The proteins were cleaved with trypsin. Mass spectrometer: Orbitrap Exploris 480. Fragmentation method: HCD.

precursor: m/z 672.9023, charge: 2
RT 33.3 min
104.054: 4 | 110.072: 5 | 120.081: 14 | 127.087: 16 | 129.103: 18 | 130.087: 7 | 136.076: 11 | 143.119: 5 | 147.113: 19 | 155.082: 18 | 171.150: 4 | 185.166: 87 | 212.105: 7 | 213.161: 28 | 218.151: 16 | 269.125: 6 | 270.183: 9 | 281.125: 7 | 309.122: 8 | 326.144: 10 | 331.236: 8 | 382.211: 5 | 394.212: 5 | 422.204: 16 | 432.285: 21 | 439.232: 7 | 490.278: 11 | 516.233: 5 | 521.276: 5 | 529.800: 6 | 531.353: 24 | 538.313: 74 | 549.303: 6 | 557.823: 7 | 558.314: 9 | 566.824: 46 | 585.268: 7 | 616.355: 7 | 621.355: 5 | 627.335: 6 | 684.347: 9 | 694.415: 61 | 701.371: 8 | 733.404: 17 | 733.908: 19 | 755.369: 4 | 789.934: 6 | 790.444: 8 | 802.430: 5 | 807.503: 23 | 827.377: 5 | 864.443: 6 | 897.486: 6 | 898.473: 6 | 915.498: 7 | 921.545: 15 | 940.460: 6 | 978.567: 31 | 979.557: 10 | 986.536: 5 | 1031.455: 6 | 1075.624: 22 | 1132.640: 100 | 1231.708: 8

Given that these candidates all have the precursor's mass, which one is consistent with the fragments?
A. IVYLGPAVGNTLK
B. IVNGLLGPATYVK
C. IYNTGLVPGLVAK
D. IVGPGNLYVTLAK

Best fit: D

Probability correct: 99%
Peak annotations: {"internal-GP-CO": 127.09, "y1-H2O": 129.10, "y1-NH3": 130.09, "immonium Y": 136.08, "y1": 147.11, "internal-GP": 155.08, "a2": 185.17, "internal-GPG": 212.11, "b2": 213.16, "y2": 218.15, "internal-PGN": 269.13, "b3": 270.18, "y3": 331.24, "internal-PGNL": 382.21, "y4": 432.29, "b6-NH3": 521.28, "y10-NH3++": 529.80, "y5": 531.35, "y10++": 538.31, "y11-H2O++": 557.82, "y11-NH3++": 558.31, "y11++": 566.82, "y12++": 616.36, "y6": 694.42, "y7": 807.50, "y8": 921.55, "y9": 978.57, "y10": 1075.62, "y11": 1132.64, "y12": 1231.71}